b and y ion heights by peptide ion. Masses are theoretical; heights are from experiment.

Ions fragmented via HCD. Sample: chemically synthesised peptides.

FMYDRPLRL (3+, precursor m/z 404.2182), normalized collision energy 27
-----
279.12 [2] b2
327.72 [12] y5++
385.24 [4] y6++
466.77 [100] y7++
498.34 [4] y4
532.29 [84] y8++
-----

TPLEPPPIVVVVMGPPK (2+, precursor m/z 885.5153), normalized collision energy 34
-----
147.11 [17] y1
199.11 [29] b2
244.17 [26] y2
312.19 [47] b3
341.22 [31] y3
398.24 [28] y4
441.23 [61] b4
529.28 [14] y5
538.29 [4] b5
568.35 [12] y11++
616.88 [87] y12++
628.35 [17] y6
665.40 [55] y13++
727.42 [14] y7
826.49 [18] y8
925.55 [20] y9
1038.64 [5] y10
1135.69 [44] y11
1232.74 [31] y12
1329.80 [100] y13
1458.84 [6] y14
1571.92 [7] y15
-----

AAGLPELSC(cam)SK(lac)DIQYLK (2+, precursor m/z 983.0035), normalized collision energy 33
-----
143.08 [21] b2
147.11 [47] y1
200.10 [100] b3
260.20 [18] y2
313.19 [12] b4
423.26 [20] y3
539.28 [6] b6
551.32 [20] y4
664.40 [18] y5
779.43 [18] y6
979.55 [10] y7
1066.58 [20] y8
-----

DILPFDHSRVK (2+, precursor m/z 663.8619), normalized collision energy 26
-----
147.11 [9] y1
229.12 [34] b2
342.20 [9] b3
493.26 [100] y8++
541.27 [6] b9++
549.81 [31] y9++
606.35 [9] y10++
626.37 [14] y5
741.40 [6] y6
888.47 [6] y7
985.52 [66] y8
-----

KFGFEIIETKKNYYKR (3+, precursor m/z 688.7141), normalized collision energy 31
-----
175.12 [48] y1
276.17 [17] b2
303.21 [5] y2
333.19 [3] b3
436.24 [16] y6++
466.28 [8] y3
480.26 [2] b4
500.29 [11] y7++
550.81 [29] y8++
609.30 [6] b5
615.34 [8] y9++
629.34 [13] y4
661.38 [11] b11++
718.40 [3] b12++
722.39 [14] b6
728.42 [19] y11++
743.38 [48] y5
792.94 [17] y12++
799.93 [2] b13++
835.47 [8] b7
866.48 [11] y13++
871.48 [44] y6
881.46 [2] b14++
894.99 [94] y14++
945.51 [5] b15++
964.51 [13] b8
968.52 [100] y15++
999.57 [11] y7
1065.56 [5] b9
1100.62 [17] y8
1193.66 [5] b10
1229.66 [19] y9
1342.75 [14] y10
1455.83 [3] y11
-----

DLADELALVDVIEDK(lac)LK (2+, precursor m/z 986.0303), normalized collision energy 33
-----
147.11 [8] y1
229.12 [58] b2
260.20 [9] y2
300.16 [37] b3
415.18 [26] b4
460.31 [40] y3
544.22 [34] b5
575.34 [43] y4
657.31 [21] b6
704.38 [43] y5
728.35 [36] b7
817.47 [39] y6
841.43 [10] b8
916.53 [33] y7
1031.56 [100] y8
1130.63 [93] y9
1243.71 [80] y10
1314.75 [87] y11
1427.84 [33] y12
1556.88 [5] y13
1671.91 [6] y14
-----

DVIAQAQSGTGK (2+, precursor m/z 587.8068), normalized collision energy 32
-----
147.11 [4] y1
204.13 [9] y2
215.10 [81] b2
305.18 [7] y3
328.19 [35] b3
362.20 [16] y4
388.70 [3] y8++
399.22 [8] b4
424.22 [3] y9++
449.24 [40] y5
480.76 [2] y10++
527.28 [1] b5
577.29 [21] y6
598.32 [2] b6
648.33 [63] y7
776.39 [42] y8
847.43 [100] y9
960.51 [28] y10
-----

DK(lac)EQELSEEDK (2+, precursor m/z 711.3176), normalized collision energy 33
-----
147.11 [40] y1
262.14 [44] y2
316.15 [86] b2
391.18 [18] y3
445.19 [49] b3
520.22 [17] y4
607.26 [84] y5
720.34 [59] y6
849.38 [52] y7
977.44 [35] y8
1106.48 [100] y9
-----

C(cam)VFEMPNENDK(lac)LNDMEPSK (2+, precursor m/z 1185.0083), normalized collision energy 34
-----
147.11 [24] y1
331.20 [100] y3
460.24 [11] y4
591.28 [13] y5
706.31 [12] y6
803.36 [10] y13++
820.35 [43] y7
851.88 [21] y14++
933.43 [20] y8
1133.55 [13] y9
1362.62 [15] y11
1702.76 [61] y14
-----

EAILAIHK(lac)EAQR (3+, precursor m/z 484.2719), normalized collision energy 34
-----
175.12 [14] y1
201.09 [11] b2
303.18 [3] y2
314.17 [2] b3
352.19 [1] y5++
374.21 [12] y3
420.72 [100] y6++
477.26 [21] y7++
503.26 [30] y4
512.78 [36] y8++
569.32 [33] y9++
625.86 [5] y10++
661.38 [1] y11++
703.37 [63] y5
840.43 [49] y6
953.52 [11] y7
1024.55 [9] y8
1137.64 [2] y9
-----